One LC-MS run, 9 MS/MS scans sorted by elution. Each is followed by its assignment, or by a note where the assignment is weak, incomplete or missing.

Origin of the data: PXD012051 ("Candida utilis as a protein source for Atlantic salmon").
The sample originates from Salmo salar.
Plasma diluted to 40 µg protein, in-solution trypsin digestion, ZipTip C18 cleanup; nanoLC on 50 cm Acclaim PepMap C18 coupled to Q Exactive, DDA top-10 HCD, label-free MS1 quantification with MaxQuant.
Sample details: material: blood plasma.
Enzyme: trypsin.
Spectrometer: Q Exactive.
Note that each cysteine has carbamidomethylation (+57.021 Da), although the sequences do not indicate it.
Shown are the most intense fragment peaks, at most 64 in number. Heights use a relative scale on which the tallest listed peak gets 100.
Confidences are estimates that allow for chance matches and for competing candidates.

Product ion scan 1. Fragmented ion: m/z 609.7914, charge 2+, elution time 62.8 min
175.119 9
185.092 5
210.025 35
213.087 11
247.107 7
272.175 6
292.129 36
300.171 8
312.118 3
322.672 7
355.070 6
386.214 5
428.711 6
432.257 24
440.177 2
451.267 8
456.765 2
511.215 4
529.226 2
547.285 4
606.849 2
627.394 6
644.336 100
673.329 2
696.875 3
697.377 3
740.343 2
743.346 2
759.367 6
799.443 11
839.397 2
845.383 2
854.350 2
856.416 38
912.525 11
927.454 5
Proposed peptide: SGFAPDPDSLGR
ID confidence: 0.99
Share of listed intensity explained: 65%
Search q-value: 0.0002
Measured neutral mass: 1217.568 Da
Specificity: one end was not made by the enzyme
Fragment annotation:
* 175.119 = y1
* 185.092 = int. PD-CO
* 213.087 = int. PD
* 292.129 = b3
* 322.672 = y6²⁺
* 428.711 = y8²⁺
* 432.257 = y4
* 547.285 = y5
* 644.336 = y6
* 759.367 = y7
* 839.397 = y8-NH3
* 856.416 = y8
* 927.454 = y9

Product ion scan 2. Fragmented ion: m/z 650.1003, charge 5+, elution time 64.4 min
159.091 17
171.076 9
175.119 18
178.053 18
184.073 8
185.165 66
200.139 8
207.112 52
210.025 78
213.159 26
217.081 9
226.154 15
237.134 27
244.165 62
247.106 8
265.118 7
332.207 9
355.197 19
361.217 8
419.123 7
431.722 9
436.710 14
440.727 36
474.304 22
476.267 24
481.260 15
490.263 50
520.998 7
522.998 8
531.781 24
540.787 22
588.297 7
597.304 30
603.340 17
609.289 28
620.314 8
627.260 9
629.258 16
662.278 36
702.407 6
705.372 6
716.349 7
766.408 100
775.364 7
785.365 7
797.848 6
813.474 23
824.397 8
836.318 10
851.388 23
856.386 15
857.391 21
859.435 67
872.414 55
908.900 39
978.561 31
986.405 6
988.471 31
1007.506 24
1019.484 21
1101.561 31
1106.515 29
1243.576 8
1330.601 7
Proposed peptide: HVLKGESEVTCSTN(+0.98)GQWSHSFPICEEPK as its M+2 isotope
ID confidence: 0.90
Share of listed intensity explained: 40%
Species: Salmo salar
Measured neutral mass: 3245.465 Da (M+2 peak)
Fragment annotation:
* 159.091 = Imm-W
* 226.154 = y2-H2O
* 237.134 = b2
* 244.165 = y2
* 332.207 = b3-H2O
* 355.197 = y3-H2O
* 419.123 = int. CEE
* 431.722 = b8-H2O²⁺
* 436.710 = y7²⁺
* 440.727 = b8²⁺
* 481.260 = b9-H2O²⁺
* 490.263 = b9²⁺
* 531.781 = b10-H2O²⁺
* 540.787 = b10²⁺
* 629.258 = int. PICEE
* 662.278 = y5
* 775.364 = y6
* 851.388 = y14²⁺
* 856.386 = b16-NH3²⁺
* 872.414 = y7
* 908.900 = y15²⁺
* 1019.484 = y8
* 1106.515 = y9
* 1243.576 = y10
* 1330.601 = y11

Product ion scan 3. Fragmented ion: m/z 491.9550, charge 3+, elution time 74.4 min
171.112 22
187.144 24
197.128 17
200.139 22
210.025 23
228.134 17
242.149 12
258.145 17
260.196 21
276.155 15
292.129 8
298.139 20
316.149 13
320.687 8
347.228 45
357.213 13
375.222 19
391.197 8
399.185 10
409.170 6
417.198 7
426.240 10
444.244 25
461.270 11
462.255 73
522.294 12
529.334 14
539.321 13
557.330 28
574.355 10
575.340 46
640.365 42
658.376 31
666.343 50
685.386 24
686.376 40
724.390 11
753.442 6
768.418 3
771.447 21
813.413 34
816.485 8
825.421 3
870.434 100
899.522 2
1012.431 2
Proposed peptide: KLDSITLQIN(+0.98)SLK
ID confidence: 0.99
Share of listed intensity explained: 51%
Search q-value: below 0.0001
Species: Salmo salar
Measured neutral mass: 1472.843 Da
Fragment annotation:
* 242.149 = int. LQ
* 260.196 = y2
* 298.139 = int. LDS-H2O
* 316.149 = int. LDS
* 320.687 = b6-H2O²⁺
* 347.228 = y3
* 357.213 = b3
* 417.198 = int. DSIT
* 444.244 = b4
* 462.255 = y4
* 529.334 = a5
* 539.321 = b5-H2O
* 557.330 = b5
* 575.340 = y5
* 640.365 = b6-H2O
* 658.376 = b6
* 685.386 = y6-H2O
* 686.376 = y6-NH3
* 753.442 = b7-H2O
* 816.485 = y7
* 899.522 = b8

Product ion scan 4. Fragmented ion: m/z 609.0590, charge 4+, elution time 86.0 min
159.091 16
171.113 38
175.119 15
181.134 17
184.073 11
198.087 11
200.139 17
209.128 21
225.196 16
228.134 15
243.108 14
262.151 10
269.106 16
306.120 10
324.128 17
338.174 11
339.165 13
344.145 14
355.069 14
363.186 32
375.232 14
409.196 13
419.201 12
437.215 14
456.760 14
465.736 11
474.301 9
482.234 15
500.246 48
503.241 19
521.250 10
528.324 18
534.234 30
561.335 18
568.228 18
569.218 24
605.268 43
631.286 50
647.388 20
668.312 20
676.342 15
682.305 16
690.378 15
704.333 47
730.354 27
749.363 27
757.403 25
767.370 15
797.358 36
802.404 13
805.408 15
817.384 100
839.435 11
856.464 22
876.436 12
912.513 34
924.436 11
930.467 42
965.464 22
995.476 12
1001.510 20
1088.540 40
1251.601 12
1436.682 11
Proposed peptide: AVQNLDDIKNAYSALSVMHSEK
ID confidence: 0.75
Other candidates: other (prob. 0.25)
Measured neutral mass: 2432.207 Da
Fragment annotation:
* 171.113 = b2
* 344.145 = int. LDD
* 363.186 = y3
* 409.196 = y7²⁺
* 465.736 = y8²⁺
* 482.234 = y4-H2O
* 500.246 = y4
* 631.286 = y5
* 730.354 = y6
* 817.384 = y7
* 839.435 = y15²⁺
* 930.467 = y8
* 1001.510 = y9
* 1088.540 = y10
* 1251.601 = y11
* 1436.682 = y13

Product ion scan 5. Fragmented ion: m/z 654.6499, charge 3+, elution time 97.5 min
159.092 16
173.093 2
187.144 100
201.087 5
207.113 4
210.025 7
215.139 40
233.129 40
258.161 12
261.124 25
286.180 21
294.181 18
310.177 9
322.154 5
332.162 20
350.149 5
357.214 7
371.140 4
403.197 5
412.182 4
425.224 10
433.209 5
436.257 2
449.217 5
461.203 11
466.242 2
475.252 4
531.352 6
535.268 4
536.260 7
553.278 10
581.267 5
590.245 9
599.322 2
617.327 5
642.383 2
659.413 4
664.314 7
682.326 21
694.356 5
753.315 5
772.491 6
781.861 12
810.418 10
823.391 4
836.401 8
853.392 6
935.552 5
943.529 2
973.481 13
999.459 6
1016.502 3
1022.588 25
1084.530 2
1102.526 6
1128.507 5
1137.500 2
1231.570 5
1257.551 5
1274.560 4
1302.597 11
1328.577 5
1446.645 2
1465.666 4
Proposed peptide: not identified
Measured neutral mass: 1960.928 Da

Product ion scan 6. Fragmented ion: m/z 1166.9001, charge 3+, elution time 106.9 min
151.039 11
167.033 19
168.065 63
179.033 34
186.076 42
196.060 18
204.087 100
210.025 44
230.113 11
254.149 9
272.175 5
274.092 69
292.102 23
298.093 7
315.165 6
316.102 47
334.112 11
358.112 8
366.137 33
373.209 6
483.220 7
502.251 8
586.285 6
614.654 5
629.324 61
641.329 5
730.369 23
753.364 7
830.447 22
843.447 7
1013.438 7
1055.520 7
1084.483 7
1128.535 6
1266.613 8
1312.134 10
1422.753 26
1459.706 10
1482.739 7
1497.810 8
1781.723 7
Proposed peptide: ASITQQLDN(+0.98)GFSLETTLDNKM(+15.99)DTLLTPQEQK as its M+2 isotope
ID confidence: 0.35
Other candidates: ASITQ(+0.98)QLDNGFSLETTLDNKM(+15.99)DTLLTPQEQK as its M+2 isotope (prob. 0.15); ASITQQLDNGFSLETTLDN(+0.98)KM(+15.99)DTLLTPQEQK as its M+2 isotope (prob. 0.05); other (prob. 0.45)
Measured neutral mass: 3497.678 Da (M+2 peak)
Fragment annotation under the best match:
* 254.149 = b3-H2O
* 315.165 = y5²⁺
* 373.209 = b4
* 629.324 = b6
* 730.369 = y6
* 843.447 = y7
* 1312.134 = y23-NH3²⁺

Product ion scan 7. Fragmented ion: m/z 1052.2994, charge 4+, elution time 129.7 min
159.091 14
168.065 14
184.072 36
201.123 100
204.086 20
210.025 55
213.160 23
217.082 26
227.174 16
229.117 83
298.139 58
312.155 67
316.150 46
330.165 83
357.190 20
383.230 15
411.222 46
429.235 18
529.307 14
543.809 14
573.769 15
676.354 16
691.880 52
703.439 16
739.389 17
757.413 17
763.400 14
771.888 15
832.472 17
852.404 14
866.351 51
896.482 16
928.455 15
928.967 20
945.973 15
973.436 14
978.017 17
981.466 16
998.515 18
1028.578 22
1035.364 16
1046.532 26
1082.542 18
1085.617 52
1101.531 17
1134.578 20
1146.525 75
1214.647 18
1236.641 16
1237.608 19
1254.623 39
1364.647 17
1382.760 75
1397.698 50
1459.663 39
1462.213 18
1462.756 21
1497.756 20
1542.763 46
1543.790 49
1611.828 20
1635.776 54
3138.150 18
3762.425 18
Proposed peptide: IDTVVQTLLVEAEGTQETVSHN(+0.98)ALLCPAEGPVEKDISLK as its M+1 isotope
ID confidence: 0.90
Share of listed intensity explained: 55%
Measured neutral mass: 4205.168 Da (M+1 peak)
Fragment annotation:
* 201.123 = a2
* 213.160 = int. LV
* 217.082 = int. DT
* 227.174 = int. LL
* 229.117 = b2
* 298.139 = int. PAE
* 312.155 = b3-H2O
* 316.150 = int. DTV
* 330.165 = b3
* 411.222 = b4-H2O
* 429.235 = b4
* 691.880 = y13²⁺
* 703.439 = y6
* 739.389 = b7-H2O
* 757.413 = b7
* 771.888 = y14²⁺
* 832.472 = y7
* 978.017 = y18²⁺
* 1046.532 = y19²⁺
* 1085.617 = y10
* 1214.647 = y11
* 1254.623 = y23²⁺
* 1382.760 = y13
* 1397.698 = y26²⁺
* 1462.213 = y27²⁺
* 1497.756 = y28²⁺
* 1542.763 = y14

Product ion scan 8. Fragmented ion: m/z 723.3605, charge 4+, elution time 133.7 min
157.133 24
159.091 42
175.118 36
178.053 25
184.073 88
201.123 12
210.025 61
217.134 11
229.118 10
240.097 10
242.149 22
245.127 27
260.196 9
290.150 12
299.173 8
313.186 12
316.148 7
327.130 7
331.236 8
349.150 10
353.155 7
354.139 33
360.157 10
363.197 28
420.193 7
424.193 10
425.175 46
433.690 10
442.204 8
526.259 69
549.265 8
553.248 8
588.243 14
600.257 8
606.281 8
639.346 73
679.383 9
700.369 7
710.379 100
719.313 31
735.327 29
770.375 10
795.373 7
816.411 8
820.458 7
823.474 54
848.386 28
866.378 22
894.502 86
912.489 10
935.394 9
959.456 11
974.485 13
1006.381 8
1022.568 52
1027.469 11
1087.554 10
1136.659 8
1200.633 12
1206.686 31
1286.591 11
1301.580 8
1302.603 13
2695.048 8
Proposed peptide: QQNAYGGFSSTQ(+0.98)DTVVALQALALYSTR
ID confidence: 0.55
Other candidates: QQNAYGGFSSTQDTVVALQALALYSTR as its M+1 isotope (prob. 0.30)
The extra dalton could be deamidation or an isotope peak.
Measured neutral mass: 2889.413 Da
Fragment annotation under the best match:
* 175.118 = y1
* 201.123 = int. TV
* 240.097 = b2-NH3
* 242.149 = int. LQ
* 313.186 = int. ALQ
* 316.148 = int. DTV
* 349.150 = int. NAY
* 353.155 = b3-H2O
* 354.139 = b3-NH3
* 363.197 = y3
* 424.193 = b4-H2O
* 425.175 = b4-NH3
* 442.204 = b4
* 526.259 = y4
* 588.243 = b5-NH3
* 639.346 = y5
* 710.379 = y6
* 719.313 = b7
* 823.474 = y7
* 866.378 = b8
* 894.502 = y8
* 935.394 = b9-H2O
* 1022.568 = y9
* 1206.686 = y11

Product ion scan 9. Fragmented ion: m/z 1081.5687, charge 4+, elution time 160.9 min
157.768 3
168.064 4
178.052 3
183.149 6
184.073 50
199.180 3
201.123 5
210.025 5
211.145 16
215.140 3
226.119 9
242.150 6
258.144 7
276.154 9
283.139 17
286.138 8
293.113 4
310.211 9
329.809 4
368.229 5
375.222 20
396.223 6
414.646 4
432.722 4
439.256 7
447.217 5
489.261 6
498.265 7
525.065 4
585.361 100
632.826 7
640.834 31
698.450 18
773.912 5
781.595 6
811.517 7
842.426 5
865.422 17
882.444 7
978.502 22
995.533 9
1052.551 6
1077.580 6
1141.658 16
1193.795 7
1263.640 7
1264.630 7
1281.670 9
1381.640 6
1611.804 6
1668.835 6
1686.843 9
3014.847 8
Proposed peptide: QLVQHFEIVADIYEPQGIAFLDAYGTFISNELLPLVEK as its M+3 isotope
ID confidence: 0.85
Other candidates: QLVQHFEIVADIYEPQ(+0.98)GIAFLDAYGTFISNELLPLVEK as its M+2 isotope (prob. 0.05)
The extra dalton could be deamidation or an isotope peak.
Share of listed intensity explained: 69%
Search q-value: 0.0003
Species: Salmo salar
Measured neutral mass: 4322.246 Da (M+3 peak)
Fragment annotation under the best match:
* 183.149 = int. LP-CO
* 201.123 = int. IS
* 211.145 = int. LP
* 226.119 = int. PQ
* 242.150 = b2
* 258.144 = y2-H2O
* 276.154 = y2
* 283.139 = int. PQG
* 286.138 = int. VAD
* 293.113 = int. YE
* 310.211 = int. PLV
* 375.222 = y3
* 396.223 = int. PQGI
* 432.722 = b7-H2O²⁺
* 439.256 = int. PLVE
* 489.261 = b8-H2O²⁺
* 498.265 = b8²⁺
* 585.361 = y5
* 640.834 = b11²⁺
* 698.450 = y6
* 811.517 = y7
* 865.422 = b7-NH3
* 882.444 = b7
* 978.502 = b8-NH3
* 995.533 = b8
* 1077.580 = b9-NH3
* 1141.658 = y10
* 1263.640 = b11-NH3
* 1668.835 = b14-NH3